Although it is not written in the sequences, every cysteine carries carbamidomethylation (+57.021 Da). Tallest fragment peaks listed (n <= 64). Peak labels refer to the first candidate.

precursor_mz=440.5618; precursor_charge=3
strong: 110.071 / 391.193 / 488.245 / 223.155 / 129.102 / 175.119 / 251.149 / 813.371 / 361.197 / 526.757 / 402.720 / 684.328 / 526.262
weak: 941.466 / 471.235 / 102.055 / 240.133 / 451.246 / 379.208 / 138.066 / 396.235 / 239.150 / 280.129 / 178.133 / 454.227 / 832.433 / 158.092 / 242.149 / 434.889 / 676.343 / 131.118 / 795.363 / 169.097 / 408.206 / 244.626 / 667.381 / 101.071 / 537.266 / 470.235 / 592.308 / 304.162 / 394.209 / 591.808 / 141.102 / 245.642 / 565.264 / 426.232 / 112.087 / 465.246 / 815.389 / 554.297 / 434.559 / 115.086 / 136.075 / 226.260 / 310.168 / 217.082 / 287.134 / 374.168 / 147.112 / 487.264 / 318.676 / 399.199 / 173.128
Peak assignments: immonium H at 110.071, y3 at 391.193, y4 at 488.245, a2 at 223.155, y1 at 175.119, b2 at 251.149, y7 at 813.371, b3-H2O at 361.197, y9-NH3(2+) at 526.757, y6 at 684.328, y9-H2O(2+) at 526.262, y8 at 941.466, y8(2+) at 471.235, immonium E at 102.055, b3 at 379.208, int(KED(-h2o)V) at 454.227, b7 at 832.433, y1-NH3 at 158.092, int(IQ) at 242.149, precursor-NH3(3+) at 434.889, y7-H2O at 795.363, b7-NH3(2+) at 408.206, y4(2+) at 244.626, immonium Q at 101.071, y4-H2O at 470.235, y10(2+) iso1 at 592.308, y2 at 304.162, y10(2+) at 591.808, b4-NH3(2+) at 245.642, immonium R-NH3 at 112.087, b8(2+) at 465.246, precursor-H2O(3+) at 434.559, int(SE) at 217.082, y2-NH3 at 287.134, y3-NH3 at 374.168, b5(2+) at 318.676
Likeliest peptide: HIQKED(-h2o)VPSER
Conf.: good
Mods: dehydration on D6
Molecular formula: C56H90N18O19
Calculated monoisotopic mass: 1318.6630 Da
Error: +0.5 ppm
Share of listed intensity explained: 77%
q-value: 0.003
From protein: Alpha-S1-casein (CSN1S1, P02662)
Protein's organism: Bos taurus
Measured neutral mass: 1318.664 Da
Residues the ladder does not order: D6-V7

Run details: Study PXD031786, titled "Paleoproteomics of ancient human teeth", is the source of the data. The sample originates from Homo sapiens. Experimental condition: material: ancient tooth. Proteins were cut into peptides with trypsin. Recorded on Orbitrap Exploris 480.